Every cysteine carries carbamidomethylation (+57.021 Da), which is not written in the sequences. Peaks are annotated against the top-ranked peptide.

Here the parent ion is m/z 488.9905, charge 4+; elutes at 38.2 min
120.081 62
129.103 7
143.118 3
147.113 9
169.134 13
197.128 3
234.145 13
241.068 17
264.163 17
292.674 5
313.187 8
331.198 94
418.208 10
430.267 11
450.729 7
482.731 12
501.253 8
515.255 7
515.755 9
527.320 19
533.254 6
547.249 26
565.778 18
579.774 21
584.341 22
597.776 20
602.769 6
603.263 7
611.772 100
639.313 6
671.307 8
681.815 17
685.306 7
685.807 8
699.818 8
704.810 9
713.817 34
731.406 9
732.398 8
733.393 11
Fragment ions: immonium F 120.081, y1-H2O 129.103, y1 147.113, internal PV-CO 169.134, internal PV 197.128, y2 234.145, y5++ 264.163, y6++ 292.674, y3-H2O 313.187, y3 331.198, b6++ 418.208, y4 430.267, b7++ 482.731, y5 527.320, b8++ 547.249, y6 584.341, b9-H2O++ 602.769, b9-NH3++ 603.263, b9++ 611.772, y12++ 681.815, b10++ 685.306, b10++ iso1 685.807, b11-H2O++ 704.810, b11++ 713.817, y7 731.406
Proposed sequence: RMFRPM(+15.99)EEEFGPVPSK
P(correct): 65%
Other contenders: RM(+15.99)FRPMEEEFGPVPSK (confidence 35%)
Protein: Grainyhead-like protein 2 homolog (GRHL2, Q6ISB3)
Protein positions: 513-528

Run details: The sample derives from Homo sapiens. The protease here was trypsin. Fragmentation = HCD.